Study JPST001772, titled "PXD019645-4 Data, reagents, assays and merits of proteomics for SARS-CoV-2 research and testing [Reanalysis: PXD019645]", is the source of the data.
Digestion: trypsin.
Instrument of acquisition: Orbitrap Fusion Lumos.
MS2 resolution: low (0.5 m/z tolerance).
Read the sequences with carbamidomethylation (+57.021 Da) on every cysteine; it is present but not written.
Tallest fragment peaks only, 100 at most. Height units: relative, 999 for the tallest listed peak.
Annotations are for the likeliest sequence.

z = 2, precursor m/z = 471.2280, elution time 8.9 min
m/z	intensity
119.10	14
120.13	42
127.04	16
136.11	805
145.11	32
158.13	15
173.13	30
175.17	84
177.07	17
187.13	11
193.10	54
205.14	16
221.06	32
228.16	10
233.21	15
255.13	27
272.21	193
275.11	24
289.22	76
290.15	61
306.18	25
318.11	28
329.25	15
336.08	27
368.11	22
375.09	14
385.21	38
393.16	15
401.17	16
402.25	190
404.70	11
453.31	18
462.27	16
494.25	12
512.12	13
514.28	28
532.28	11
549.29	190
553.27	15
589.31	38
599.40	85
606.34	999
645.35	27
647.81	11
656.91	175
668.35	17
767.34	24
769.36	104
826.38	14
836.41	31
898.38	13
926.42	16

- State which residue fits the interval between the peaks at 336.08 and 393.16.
  Peak-to-peak difference 57.08; matches glycine (G), residue mass 57.02.

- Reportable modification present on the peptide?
  Yes, specifically oxidation on M7.

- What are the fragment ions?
  m/z 136.11: Y immonium
m/z 145.11: a2+
m/z 173.13: b2+
m/z 175.17: y1+
m/z 275.11: y4++
m/z 318.11: b3-H2O+
m/z 336.08: b3+
m/z 385.21: y6++
m/z 393.16: b4+
m/z 549.29: y4+
m/z 589.31: y5-NH3+
m/z 606.34: y5+
m/z 767.34: b7+
m/z 769.36: y6+

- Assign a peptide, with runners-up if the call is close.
  - ATYGNIM(+15.99)R, probability 90%

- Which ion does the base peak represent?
  The m/z 606.34 peak is y5+, meaning the last 5 residues (GNIMR), charge 1+.